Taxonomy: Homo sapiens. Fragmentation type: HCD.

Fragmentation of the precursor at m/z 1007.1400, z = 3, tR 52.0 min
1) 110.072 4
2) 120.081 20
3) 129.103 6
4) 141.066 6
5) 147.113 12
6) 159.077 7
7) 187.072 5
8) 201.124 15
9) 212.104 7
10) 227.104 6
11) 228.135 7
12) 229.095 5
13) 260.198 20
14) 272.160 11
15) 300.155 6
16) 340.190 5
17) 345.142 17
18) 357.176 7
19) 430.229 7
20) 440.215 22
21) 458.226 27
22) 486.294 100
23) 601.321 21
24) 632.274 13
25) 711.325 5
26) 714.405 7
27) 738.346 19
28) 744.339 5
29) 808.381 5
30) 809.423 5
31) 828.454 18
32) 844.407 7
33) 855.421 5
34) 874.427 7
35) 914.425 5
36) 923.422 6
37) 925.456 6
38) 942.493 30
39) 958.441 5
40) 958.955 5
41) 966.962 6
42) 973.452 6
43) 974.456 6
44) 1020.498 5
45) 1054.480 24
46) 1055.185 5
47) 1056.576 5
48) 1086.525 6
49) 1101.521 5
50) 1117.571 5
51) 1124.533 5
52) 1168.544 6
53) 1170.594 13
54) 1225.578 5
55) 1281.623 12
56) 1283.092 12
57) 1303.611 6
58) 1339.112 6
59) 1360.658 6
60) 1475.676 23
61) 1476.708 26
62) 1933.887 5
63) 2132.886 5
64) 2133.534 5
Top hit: (+42.01)-NFQHIGHVGWDPNTGFDLNNLDPELK (very likely, 90%)
Modifications: acetylation on the N-terminus
Bond coverage: 8 of 25
Protein match: Actin nucleation-promoting factor WASL (WASL, O00401)
Species: Homo sapiens
Residues the ladder does not order: N1-F16, D17-L18, P23-E24
Interpreted peaks: [(110.072, "imm. H"), (120.081, "imm. F"), (129.103, "y1-H2O"), (147.113, "y1"), (260.198, "y2"), (340.190, "PEL internal"), (440.215, "NLDP internal"), (486.294, "y4"), (601.321, "y5"), (632.274, "PNTGFD internal"), (714.405, "y6"), (828.454, "y7"), (942.493, "y8"), (1170.594, "y10")]